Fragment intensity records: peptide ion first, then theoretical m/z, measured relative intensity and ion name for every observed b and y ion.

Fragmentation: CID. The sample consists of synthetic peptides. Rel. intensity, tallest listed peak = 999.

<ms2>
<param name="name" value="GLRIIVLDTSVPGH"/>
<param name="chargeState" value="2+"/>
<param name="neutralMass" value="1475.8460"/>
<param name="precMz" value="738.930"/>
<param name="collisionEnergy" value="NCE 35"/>
<mzs>213.098 310.151 327.214 383.271 409.219 413.209 440.298 462.743 491.308 496.251 519.285 534.824 553.382 575.827 584.358 597.299 652.450 653.878 661.396 710.420 712.326 765.535 825.410 880.561 924.479 981.609 1037.563 1068.641 1150.647 1167.710 1264.762 1306.748 1321.784</mzs>
<intensities>12 390 10 1 17 2 6 1 3 8 6 3 23 28 2 86 47 18 13 14 30 45 27 177 22 20 37 38 41 999 8 1 85</intensities>
<ion>"y2" "y3" "b3" "b7^2+" "y4" "y8^2+" "b4" "y9^2+" "b9^2+" "y5" "y10^2+" "b10^2+" "b5" "y11^2+" "b11^2+" "y6" "b6" "y12^2+" "b13^2+" "y13^2+" "y7" "b7" "y8" "b8" "y9" "b9" "y10" "b10" "y11" "b11" "b12" "y12" "b13"</ion>
</ms2>

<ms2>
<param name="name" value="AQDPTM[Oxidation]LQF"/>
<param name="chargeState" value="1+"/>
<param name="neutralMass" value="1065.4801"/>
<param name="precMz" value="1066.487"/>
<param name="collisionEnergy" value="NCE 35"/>
<mzs>407.229 412.183 513.230 554.264 655.312 660.266 752.365 773.350 867.392 901.408 995.450</mzs>
<intensities>11 7 4 57 20 139 487 698 381 999 11</intensities>
<ion>"y3" "b4" "b5" "y4" "y5" "b6" "y6" "b7" "y7" "b8" "y8"</ion>
</ms2>

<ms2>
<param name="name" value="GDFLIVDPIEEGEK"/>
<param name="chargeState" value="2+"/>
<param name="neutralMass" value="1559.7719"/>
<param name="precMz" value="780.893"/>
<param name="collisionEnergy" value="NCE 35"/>
<mzs>276.155 320.124 333.177 401.203 433.208 462.219 508.251 546.292 564.793 591.262 621.335 645.361 694.869 704.346 752.383 760.388 801.399 857.440 916.426 970.524 1015.494 1099.567 1128.578 1228.610 1241.662 1285.631 1388.731 1414.674</mzs>
<intensities>1 68 12 2 179 49 1 444 8 45 20 501 46 6 9 165 290 5 873 44 999 52 305 28 21 5 1 28</intensities>
<ion>"y2" "b3" "y3" "y7^2+" "b4" "y4" "y9^2+" "b5" "y10^2+" "y5" "y11^2+" "b6" "y12^2+" "y6" "y13^2+" "b7" "y7" "b8" "y8" "b9" "y9" "b10" "y10" "b11" "y11" "b12" "y12" "b13"</ion>
</ms2>